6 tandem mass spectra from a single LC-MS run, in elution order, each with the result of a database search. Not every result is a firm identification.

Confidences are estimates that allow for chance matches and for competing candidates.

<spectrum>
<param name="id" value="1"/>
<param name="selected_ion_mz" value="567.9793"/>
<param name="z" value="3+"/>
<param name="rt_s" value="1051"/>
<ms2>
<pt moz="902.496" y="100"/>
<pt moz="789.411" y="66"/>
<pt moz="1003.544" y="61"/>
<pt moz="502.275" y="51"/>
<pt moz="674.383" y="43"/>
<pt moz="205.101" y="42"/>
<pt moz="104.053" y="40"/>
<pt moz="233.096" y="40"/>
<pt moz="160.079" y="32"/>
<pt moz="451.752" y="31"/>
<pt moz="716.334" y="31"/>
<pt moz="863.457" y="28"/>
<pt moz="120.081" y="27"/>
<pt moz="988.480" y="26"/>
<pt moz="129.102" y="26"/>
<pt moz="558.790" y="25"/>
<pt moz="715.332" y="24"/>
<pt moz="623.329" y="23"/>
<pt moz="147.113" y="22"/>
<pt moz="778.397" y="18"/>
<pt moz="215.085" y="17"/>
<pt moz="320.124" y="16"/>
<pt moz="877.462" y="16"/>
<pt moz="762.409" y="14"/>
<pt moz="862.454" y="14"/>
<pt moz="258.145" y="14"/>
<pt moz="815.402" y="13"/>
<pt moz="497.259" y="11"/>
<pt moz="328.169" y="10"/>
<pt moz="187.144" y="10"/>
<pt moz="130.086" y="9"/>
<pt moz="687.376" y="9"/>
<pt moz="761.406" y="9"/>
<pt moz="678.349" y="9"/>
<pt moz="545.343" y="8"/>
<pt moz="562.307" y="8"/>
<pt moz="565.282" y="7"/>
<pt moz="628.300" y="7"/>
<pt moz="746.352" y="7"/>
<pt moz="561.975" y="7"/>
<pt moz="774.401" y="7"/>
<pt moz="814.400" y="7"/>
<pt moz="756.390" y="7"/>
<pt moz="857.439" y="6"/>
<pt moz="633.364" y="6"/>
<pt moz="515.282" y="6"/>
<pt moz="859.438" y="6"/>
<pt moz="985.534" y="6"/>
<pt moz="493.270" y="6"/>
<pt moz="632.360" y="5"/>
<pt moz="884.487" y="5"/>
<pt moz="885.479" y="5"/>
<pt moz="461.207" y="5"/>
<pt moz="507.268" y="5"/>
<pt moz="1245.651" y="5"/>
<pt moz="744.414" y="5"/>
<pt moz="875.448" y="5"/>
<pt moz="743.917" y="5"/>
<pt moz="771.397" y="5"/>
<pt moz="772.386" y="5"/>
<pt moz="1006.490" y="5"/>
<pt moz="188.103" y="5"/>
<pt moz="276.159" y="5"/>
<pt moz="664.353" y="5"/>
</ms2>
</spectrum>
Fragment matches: y7-NH3 789.411 | y1-H2O 129.102 | y11(2+) 623.329 | y1 147.113 | y5(2+) 258.145 | y1-NH3 130.086 | y12(2+) 687.376 | y6 678.349 | precursor-NH3(3+) 562.307 | precursor-H2O(3+) 561.975 | y5 515.282 | y11 1245.651 | y13(2+) 13C 744.414 | y13(2+) 743.917 | a2 188.103
Proposed peptide: NTIKPQVDKYTIN(-nh3)GK
Conf.: 35%
Also possible: something else (confidence 65%)

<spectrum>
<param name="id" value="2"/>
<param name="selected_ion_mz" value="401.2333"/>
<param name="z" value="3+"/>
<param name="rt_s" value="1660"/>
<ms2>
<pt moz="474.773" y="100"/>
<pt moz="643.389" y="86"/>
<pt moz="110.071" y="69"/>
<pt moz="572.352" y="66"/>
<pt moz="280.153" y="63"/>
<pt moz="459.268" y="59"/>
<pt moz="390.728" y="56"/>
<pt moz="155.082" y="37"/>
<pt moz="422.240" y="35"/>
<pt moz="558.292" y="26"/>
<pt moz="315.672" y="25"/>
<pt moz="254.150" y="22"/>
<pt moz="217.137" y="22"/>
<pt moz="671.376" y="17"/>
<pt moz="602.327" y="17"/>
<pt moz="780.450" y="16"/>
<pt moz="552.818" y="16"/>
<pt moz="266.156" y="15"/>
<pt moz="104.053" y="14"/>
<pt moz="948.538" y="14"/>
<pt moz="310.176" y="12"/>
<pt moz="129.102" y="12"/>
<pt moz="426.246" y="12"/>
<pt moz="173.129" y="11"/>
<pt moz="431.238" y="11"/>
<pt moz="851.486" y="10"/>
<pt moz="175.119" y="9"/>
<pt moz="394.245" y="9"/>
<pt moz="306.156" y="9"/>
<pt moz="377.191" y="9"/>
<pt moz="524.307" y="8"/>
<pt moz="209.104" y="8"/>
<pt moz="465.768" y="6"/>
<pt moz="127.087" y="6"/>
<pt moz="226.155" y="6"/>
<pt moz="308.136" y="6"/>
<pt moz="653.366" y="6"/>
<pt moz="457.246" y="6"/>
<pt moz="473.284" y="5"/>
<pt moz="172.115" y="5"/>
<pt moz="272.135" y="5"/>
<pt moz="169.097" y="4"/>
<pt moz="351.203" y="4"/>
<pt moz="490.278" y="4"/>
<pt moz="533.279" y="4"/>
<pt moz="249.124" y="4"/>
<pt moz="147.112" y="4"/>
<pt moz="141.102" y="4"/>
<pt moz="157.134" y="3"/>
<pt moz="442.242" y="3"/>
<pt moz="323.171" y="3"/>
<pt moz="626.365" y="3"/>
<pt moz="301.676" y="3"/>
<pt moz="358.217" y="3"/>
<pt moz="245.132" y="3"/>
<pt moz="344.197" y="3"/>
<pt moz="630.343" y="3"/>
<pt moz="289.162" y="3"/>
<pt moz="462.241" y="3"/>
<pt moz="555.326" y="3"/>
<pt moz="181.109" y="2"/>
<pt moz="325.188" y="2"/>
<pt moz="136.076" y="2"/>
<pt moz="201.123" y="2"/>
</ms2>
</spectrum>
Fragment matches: y9(2+) 474.773 | y6 643.389 | immonium H 110.071 | y5 572.352 | b6(2+) 280.153 | y4 459.268 | y7(2+) 390.728 | b2 155.082 | b5 422.240 | b7(2+) 315.672 | b3 254.150 | y7 780.450 | y11(2+) 552.818 | y9 948.538 | y8(2+) 426.246 | y8 851.486 | y1 175.119 | a5 394.245 | int(PAH) 306.156 | int(PAHA) 377.191 | y10(2+) 524.307 | int(AH) 209.104 | a2 127.087 | a3 226.155 | y2-NH3 272.135 | int(PA) 169.097 | b4 351.203 | int(PAHAI) 490.278 | int(PA-CO) 141.102 | y4-NH3 442.242 | y6-NH3 626.365 | b7 630.343 | y2 289.162 | y5-NH3 555.326 | int(AH-CO) 181.109 | int(GVPA) 325.188
Proposed peptide: PGVPAHAIGLNR
Conf.: 99%
Also possible: none
Precursor mass error: +4.4 ppm
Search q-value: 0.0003
Species: Cellulophaga lytica
Termini: one end was not made by the enzyme

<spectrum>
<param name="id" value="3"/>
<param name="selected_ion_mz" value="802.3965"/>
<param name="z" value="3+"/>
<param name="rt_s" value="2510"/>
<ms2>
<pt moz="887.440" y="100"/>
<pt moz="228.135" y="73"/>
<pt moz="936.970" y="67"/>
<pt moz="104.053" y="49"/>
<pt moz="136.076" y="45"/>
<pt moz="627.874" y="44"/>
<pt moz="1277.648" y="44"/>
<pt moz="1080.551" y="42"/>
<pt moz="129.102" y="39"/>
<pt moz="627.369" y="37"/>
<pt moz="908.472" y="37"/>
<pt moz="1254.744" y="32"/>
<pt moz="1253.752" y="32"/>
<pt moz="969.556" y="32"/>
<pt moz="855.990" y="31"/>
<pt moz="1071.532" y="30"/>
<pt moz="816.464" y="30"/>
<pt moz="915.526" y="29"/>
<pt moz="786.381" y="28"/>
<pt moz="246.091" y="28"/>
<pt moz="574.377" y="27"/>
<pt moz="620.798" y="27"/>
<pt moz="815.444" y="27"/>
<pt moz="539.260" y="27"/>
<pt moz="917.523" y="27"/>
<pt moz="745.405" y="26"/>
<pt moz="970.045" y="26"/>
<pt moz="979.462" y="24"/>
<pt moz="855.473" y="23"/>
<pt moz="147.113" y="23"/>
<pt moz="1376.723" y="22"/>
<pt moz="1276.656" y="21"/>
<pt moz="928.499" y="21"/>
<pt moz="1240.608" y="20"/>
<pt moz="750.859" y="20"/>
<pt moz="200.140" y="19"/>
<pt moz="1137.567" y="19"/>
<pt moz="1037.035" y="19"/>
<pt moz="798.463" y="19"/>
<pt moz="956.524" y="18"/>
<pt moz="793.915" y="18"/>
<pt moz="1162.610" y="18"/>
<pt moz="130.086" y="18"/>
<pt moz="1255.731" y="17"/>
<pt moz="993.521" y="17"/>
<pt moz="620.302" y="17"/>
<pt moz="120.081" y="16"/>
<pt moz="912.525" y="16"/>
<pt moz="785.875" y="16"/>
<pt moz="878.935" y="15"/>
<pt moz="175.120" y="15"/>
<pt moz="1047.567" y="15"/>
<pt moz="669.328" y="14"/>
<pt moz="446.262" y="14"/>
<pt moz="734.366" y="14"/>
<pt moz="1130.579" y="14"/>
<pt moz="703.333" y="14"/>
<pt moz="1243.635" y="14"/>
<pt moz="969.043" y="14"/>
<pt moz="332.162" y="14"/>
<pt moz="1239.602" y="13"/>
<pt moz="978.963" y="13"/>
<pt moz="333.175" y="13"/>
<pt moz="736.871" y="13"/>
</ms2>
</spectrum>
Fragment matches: y16(2+) 887.440 | y17(2+) 936.970 | immonium M 104.053 | immonium Y 136.076 | y20(2+) 1080.551 | y1-H2O 129.102 | y8 908.472 | y9 1071.532 | b2 246.091 | y7 745.405 | y1 147.113 | y21(2+) 1137.567 | y19(2+) 1037.035 | y1-NH3 130.086 | y18(2+) 993.521 | y16-NH3(2+) 878.935 | y4 446.262 | y3 333.175
Proposed peptide: MNSSIVPINGEGLYYGLEIGEK plus a sodium ion in place of a proton (+21.982 Da), site not determined
Conf.: 90%
Also possible: none
Species: Cellulophaga lytica

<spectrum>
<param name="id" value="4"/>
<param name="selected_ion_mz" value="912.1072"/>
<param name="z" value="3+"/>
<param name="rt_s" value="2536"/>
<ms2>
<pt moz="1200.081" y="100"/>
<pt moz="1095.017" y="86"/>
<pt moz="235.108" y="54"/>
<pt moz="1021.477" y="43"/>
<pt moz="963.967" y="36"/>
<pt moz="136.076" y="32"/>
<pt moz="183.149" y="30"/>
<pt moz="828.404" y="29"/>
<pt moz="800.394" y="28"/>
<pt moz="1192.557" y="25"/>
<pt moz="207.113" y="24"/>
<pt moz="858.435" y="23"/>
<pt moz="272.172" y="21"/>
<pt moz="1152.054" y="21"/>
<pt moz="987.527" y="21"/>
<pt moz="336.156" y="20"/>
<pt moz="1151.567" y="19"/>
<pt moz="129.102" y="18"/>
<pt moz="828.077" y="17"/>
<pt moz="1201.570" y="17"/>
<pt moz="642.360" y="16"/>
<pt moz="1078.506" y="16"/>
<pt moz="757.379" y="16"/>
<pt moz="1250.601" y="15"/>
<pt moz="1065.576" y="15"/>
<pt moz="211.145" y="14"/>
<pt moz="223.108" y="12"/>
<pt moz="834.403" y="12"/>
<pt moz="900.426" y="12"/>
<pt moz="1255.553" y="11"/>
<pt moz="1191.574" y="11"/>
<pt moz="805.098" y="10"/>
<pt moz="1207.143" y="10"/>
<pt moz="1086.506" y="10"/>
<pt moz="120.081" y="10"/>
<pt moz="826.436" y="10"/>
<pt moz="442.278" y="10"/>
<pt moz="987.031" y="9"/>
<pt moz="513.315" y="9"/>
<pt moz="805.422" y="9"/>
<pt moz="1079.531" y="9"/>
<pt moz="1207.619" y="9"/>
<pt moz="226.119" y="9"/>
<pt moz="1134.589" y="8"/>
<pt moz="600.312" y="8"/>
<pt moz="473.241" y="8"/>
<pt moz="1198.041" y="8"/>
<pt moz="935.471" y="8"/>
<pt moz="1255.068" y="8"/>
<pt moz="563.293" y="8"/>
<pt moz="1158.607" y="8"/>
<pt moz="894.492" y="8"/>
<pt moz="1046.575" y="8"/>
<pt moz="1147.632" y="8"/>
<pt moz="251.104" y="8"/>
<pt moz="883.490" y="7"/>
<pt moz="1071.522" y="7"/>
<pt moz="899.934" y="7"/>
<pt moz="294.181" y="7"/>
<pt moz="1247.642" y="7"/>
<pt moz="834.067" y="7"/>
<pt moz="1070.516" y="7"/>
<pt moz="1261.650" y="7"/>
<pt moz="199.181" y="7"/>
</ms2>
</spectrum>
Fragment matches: y22(2+) 1200.081 | y20(2+) 1095.017 | b2 235.108 | y18(2+) 963.967 | immonium Y 136.076 | int(PI-CO) 183.149 | y22(3+) 800.394 | y11 1192.557 | a2 207.113 | y8 858.435 | y2 272.172 | b3 336.156 | y21(2+) 1151.567 | y6 642.360 | y10 1078.506 | y7 757.379 | y23(2+) 1250.601 | int(PI) 211.145 | y23(3+) 13C 834.403 | y22-NH3(2+) 1191.574 | y20-NH3(2+) 1086.506 | immonium F 120.081 | y4 442.278 | y5 513.315 | int(PIFD) 473.241 | y16(2+) 899.934 | y23(3+) 834.067
Proposed peptide: YATPIFDGATLEQINGYTDEAGIPR plus a sodium ion in place of a proton (+21.982 Da), site not determined
Conf.: 90%
Also possible: none
Species: Cellulophaga lytica

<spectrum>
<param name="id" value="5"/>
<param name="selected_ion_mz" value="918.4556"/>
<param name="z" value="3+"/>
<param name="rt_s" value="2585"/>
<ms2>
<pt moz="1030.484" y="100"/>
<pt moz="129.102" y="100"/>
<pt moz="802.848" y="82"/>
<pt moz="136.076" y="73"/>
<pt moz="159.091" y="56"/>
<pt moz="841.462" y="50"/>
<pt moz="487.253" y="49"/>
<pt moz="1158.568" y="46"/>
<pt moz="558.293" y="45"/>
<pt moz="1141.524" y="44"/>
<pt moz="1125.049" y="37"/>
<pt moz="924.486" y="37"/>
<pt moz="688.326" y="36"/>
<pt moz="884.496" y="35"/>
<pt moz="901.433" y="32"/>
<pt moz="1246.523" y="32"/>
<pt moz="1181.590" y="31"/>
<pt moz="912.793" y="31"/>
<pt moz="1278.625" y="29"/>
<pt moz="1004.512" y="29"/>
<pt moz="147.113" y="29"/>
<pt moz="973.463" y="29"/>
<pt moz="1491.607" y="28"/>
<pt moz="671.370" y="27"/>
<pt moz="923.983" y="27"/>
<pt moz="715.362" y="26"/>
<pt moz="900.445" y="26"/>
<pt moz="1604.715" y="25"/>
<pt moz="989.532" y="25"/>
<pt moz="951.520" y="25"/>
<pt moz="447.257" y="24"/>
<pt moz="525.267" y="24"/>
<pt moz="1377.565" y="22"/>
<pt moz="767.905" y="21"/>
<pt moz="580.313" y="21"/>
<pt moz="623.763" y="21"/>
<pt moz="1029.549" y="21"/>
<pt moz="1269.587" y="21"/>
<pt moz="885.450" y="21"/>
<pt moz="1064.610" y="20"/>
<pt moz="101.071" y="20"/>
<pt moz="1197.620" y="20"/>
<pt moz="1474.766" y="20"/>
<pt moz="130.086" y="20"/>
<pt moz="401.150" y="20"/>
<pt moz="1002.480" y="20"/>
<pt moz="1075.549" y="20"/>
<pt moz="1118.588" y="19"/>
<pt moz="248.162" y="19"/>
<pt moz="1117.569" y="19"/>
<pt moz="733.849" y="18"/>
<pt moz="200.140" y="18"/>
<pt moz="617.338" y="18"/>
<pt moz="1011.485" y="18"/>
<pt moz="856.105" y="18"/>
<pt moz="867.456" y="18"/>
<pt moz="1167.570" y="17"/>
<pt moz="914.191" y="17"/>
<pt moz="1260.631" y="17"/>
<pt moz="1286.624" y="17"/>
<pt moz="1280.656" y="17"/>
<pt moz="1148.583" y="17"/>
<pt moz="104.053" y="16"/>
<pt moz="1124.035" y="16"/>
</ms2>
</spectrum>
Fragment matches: y9 1030.484 | y1-H2O 129.102 | immonium Y 136.076 | immonium W 159.091 | b5-H2O 558.293 | y10-NH3 1141.524 | y5 688.326 | precursor-NH3(3+) 912.793 | y1 147.113 | y8 973.463 | b8 951.520 | int(LGLY) 447.257 | y4 525.267 | y11-H2O 1269.587 | b9 1064.610 | immonium Q 101.071 | y1-NH3 130.086 | y2 248.162 | y22-H2O(2+) 1286.624
Proposed peptide: YKNLGLYVLTDWQ(deam)QGGDIYNYTK
Conf.: 55%
Also possible: YKNLGLYVLTDWQQ(deam)GGDIYNYTK (confidence 20%); YKNLGLYVLTDWQQGGDIYNYTK as its M+1 isotope (confidence 15%)
The extra dalton could be deamidation or an isotope peak.
Species: Cellulophaga lytica

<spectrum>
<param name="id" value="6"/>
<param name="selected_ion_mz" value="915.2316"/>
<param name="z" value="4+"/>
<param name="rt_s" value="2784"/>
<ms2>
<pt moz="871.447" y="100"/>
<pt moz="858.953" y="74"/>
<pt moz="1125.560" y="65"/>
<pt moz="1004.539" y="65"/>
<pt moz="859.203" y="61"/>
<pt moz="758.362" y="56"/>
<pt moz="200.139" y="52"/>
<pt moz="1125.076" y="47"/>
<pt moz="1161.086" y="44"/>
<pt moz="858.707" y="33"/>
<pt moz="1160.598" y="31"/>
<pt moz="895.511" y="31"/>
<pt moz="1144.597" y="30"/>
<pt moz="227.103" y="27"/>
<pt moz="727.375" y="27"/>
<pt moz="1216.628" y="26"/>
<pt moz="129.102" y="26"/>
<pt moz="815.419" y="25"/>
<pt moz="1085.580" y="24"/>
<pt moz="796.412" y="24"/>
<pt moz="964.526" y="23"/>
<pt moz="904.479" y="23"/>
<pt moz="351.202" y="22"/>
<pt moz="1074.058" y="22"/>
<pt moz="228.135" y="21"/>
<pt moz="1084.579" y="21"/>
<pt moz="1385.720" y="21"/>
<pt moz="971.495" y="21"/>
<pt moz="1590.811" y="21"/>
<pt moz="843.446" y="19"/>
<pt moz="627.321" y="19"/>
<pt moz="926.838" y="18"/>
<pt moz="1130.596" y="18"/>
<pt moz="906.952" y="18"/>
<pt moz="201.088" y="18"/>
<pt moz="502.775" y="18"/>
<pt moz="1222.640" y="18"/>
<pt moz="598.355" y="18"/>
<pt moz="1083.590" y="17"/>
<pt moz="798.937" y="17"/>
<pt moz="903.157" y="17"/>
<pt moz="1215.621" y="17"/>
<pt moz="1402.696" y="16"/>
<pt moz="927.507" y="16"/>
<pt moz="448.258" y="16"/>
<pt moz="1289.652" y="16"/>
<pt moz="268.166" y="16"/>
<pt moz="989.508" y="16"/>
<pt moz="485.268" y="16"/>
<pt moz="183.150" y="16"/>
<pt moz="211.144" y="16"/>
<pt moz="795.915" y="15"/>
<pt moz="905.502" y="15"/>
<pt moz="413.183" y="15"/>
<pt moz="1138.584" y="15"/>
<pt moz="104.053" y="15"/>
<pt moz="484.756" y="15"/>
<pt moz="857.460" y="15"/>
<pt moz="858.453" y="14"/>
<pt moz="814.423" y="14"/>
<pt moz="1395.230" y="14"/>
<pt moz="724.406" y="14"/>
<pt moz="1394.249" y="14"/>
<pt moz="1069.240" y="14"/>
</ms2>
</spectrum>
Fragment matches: b8 871.447 | b7 758.362 | y20(2+) 1125.076 | y21(2+) 1160.598 | y6 727.375 | y1-H2O 129.102 | y26-NH3(2+) 1385.720 | a8 843.446 | b6 627.321 | b12-NH3 1222.640 | int(PLG) 268.166 | immonium M 104.053 | b9(2+) 484.756
Proposed peptide: ARTPSNMLPLGTVAPSFTLLDTTTNTMVSLENHK
Conf.: 60%
Also possible: something else (confidence 40%)

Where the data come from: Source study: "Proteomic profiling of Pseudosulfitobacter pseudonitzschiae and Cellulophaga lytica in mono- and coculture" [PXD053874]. Species in the dataset: Cellulophaga lytica and Pseudosulfitobacter pseudonitzschiae. Conditions of this sample: material: cells from agar colonies; medium: RMAR agar (1.2% agar). Protease for the digest: trypsin. Recorded with HCD fragmentation (instrument: Orbitrap Exploris 480).